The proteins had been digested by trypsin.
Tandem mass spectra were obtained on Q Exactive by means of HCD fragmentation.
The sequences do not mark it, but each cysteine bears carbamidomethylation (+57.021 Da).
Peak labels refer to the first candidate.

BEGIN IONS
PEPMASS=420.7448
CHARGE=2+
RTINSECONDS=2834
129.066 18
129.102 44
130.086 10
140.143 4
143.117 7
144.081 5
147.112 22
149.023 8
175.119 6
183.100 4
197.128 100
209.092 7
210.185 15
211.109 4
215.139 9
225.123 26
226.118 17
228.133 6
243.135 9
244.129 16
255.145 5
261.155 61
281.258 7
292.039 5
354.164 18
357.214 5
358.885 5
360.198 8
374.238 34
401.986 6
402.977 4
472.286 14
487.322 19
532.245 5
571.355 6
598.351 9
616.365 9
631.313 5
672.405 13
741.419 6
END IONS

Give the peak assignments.
| m/z | ion |
|---|---|
| 129.10 | y(1)-H2O |
| 130.09 | y(1)-NH3 |
| 147.11 | y(1) |
| 197.13 | a(2) |
| 215.14 | internal IE-CO |
| 225.12 | b(2) |
| 228.13 | internal LN |
| 243.14 | internal IE |
| 244.13 | y(2)-NH3 |
| 261.16 | y(2) |
| 354.16 | b(3) |
| 357.21 | y(3)-NH3 |
| 374.24 | y(3) |
| 487.32 | y(4) |
| 598.35 | y(5)-H2O |
| 616.37 | y(5) |

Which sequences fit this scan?
1. [Gln->pyro-Glu]-QIELLNK (confidence 99%)

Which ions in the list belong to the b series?
b2 and b3.

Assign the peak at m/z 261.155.
What appears at m/z 261.155 is y(2), namely the last 2 residues (NK), charge 1+.

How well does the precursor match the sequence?
The mass error is -0.3 ppm, as the calculated m/z is 420.7449.